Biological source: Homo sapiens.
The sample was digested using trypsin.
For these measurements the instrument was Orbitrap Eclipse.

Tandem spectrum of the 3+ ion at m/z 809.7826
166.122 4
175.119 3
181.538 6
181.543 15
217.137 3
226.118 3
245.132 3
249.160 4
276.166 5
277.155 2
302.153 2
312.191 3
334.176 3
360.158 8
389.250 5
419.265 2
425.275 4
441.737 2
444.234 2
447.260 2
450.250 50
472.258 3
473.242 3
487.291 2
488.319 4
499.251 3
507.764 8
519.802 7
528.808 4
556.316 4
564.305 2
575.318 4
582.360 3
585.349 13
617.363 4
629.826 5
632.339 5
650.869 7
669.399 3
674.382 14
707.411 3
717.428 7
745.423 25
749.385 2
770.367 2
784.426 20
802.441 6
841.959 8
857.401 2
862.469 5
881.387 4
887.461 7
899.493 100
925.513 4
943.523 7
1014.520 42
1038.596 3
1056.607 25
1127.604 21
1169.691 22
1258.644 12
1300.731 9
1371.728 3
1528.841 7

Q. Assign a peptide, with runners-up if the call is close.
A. LYGIQGIPTLIMLDPQGEVITR
Confidence in the match: high, 99%

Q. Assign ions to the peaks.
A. y1 at 175.119, internal IM-CO at 217.137, internal PQ at 226.118, internal IM at 245.132, a2 at 249.160, y2 at 276.166, b2 at 277.155, internal IPT at 312.191, b3 at 334.176, internal MLD at 360.158, y3 at 389.250, a4 at 419.265, internal IPTL at 425.275, y8-NH3^2 at 441.737, b4 at 447.260, y8^2 at 450.250, internal IMLD at 473.242, y4 at 488.319, y9-NH3^2 at 499.251, y9^2 at 507.764, internal PTLIM at 556.316, y10^2 at 564.305, b5 at 575.318, y5 at 617.363, y11^2 at 629.826, b6 at 632.339, internal PTLIML at 669.399, y6 at 674.382, a7 at 717.428, b7 at 745.423, y7-H2O at 784.426, y7 at 802.441, y15^2 at 841.959, y8 at 899.493, b9-H2O at 925.513, b9 at 943.523, y9 at 1014.520, b10-H2O at 1038.596, b10 at 1056.607, y10 at 1127.604, b11 at 1169.691, y11 at 1258.644, b12 at 1300.731, y12 at 1371.728, b14 at 1528.841